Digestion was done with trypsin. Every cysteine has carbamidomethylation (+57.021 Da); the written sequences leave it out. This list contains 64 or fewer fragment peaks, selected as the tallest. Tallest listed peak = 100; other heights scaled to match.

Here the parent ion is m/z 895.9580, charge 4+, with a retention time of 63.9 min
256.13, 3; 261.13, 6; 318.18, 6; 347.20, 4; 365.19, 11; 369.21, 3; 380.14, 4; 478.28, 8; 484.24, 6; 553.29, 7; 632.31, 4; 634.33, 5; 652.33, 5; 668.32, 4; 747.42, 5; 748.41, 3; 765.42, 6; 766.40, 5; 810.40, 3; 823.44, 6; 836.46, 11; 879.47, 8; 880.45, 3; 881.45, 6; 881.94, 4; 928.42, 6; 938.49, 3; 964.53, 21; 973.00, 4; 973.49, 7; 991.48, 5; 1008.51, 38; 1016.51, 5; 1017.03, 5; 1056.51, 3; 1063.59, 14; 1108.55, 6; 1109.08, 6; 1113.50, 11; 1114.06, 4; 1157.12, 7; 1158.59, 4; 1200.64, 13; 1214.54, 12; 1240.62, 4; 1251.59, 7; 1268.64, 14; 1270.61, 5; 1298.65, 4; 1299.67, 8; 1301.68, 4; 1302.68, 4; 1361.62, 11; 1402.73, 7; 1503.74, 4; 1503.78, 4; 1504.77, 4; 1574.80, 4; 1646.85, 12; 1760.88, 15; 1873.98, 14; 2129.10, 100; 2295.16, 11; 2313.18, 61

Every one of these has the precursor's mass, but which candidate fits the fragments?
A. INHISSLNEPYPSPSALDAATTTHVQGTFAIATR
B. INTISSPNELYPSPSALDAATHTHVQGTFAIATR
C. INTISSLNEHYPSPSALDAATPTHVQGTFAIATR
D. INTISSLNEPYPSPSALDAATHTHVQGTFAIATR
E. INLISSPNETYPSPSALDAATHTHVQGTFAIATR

The answer is A. The matched b and y ions number 25 for A, 6 for B, 6 for C, 6 for D and 6 for E.

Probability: 99%
Ions assigned: internal PSA 256.13; internal PY 261.13; y3 347.20; b3 365.19; internal PSAL 369.21; b4 478.28; internal PSALD 484.24; b10 2+ 553.29; b6-H2O 634.33; b6 652.33; b7-H2O 747.42; b7-NH3 748.41; b7 765.42; b15-NH3 2+ 810.40; y16 2+ 823.44; y8 836.46; b8 879.47; y9 964.53; y19 2+ 973.00; b9-NH3 991.48; b9 1008.51; y20 2+ 1016.51; y10 1063.59; y22 2+ 1108.55; y23 2+ 1157.12; y11 1200.64; b11-NH3 1251.59; b11 1268.64; y12 1301.68; y12 13C 1302.68; y13 1402.73; y14 1503.78; y14 13C 1504.77; y17 1760.88; y18 1873.98; y21 2129.10; y23-H2O 2295.16; y23 2313.18